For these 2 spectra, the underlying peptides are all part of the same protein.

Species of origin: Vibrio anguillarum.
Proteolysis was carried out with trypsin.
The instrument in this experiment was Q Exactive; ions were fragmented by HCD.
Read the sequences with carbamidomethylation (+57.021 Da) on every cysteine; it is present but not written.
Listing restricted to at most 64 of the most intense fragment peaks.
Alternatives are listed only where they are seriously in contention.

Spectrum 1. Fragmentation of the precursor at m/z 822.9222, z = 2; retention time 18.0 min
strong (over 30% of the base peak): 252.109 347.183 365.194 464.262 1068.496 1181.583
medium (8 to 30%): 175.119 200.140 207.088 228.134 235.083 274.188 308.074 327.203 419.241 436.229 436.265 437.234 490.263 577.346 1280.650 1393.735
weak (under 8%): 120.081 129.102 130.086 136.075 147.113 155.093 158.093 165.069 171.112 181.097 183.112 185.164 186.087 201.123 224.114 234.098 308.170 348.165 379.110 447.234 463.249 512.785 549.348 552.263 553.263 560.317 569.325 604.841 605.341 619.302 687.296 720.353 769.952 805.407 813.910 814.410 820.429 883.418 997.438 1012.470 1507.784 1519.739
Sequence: HNLVLGQYTESEVR
Confidence in the match: 0.99
Competing matches: -
Assignments:
m/z 175.119: y1
m/z 274.188: y2
m/z 490.263: y4
m/z 619.302: y5
m/z 720.353: y6
m/z 883.418: y7
m/z 1068.496: y9
m/z 1181.583: y10
m/z 1280.650: y11
m/z 1393.735: y12
m/z 1507.784: y13
m/z 252.109: b2
m/z 365.194: b3
m/z 464.262: b4
m/z 577.346: b5
m/z 463.249: b8++
m/z 158.093: y1-NH3
m/z 234.098: b2-H2O
m/z 235.083: b2-NH3
m/z 347.183: b3-H2O
m/z 348.165: b3-NH3
m/z 447.234: b4-NH3
m/z 560.317: b5-NH3
m/z 224.114: a2
m/z 436.265: a4
m/z 549.348: a5
m/z 813.910: p-H2O++
m/z 814.410: p-NH3++
m/z 171.112: LG internal
m/z 186.087: GQ internal
m/z 200.140: NL-CO internal
m/z 228.134: NL internal
m/z 327.203: NLV internal
m/z 136.075: Imm-Y

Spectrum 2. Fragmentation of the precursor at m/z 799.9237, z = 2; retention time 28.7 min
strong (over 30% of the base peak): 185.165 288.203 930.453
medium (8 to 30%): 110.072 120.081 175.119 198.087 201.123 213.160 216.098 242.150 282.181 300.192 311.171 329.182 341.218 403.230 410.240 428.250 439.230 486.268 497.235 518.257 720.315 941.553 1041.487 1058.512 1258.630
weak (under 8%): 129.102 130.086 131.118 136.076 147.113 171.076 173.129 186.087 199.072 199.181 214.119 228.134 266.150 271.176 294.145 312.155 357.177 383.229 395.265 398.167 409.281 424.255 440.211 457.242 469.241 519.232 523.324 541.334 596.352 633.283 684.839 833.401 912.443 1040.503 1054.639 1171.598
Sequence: VLQSLQPLSDDDLR
Confidence in the match: 0.99
Competing matches: -
Assignments:
m/z 175.119: y1
m/z 288.203: y2
m/z 403.230: y3
m/z 518.257: y4
m/z 633.283: y5
m/z 720.315: y6
m/z 833.401: y7
m/z 930.453: y8
m/z 1058.512: y9
m/z 1171.598: y10
m/z 1258.630: y11
m/z 213.160: b2
m/z 341.218: b3
m/z 428.250: b4
m/z 541.334: b5
m/z 271.176: y2-NH3
m/z 912.443: y8-H2O
m/z 1040.503: y9-H2O
m/z 1041.487: y9-NH3
m/z 684.839: y12-H2O++
m/z 410.240: b4-H2O
m/z 523.324: b5-H2O
m/z 185.165: a2
m/z 173.129: SL-CO internal
m/z 198.087: QS-H2O internal
m/z 201.123: SL internal
m/z 216.098: QS internal
m/z 242.150: LQ internal
m/z 311.171: LQS-H2O internal
m/z 329.182: LQS internal
m/z 457.242: QSLQ internal

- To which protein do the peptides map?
  Glucose-6-phosphate 1-dehydrogenase (zwf, A0ABR9Z727).

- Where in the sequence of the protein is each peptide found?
  VLQSLQPLSDDDLR (273-286), HNLVLGQYTESEVR (287-300).

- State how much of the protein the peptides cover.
  6% of the sequence (28 out of 501 residues).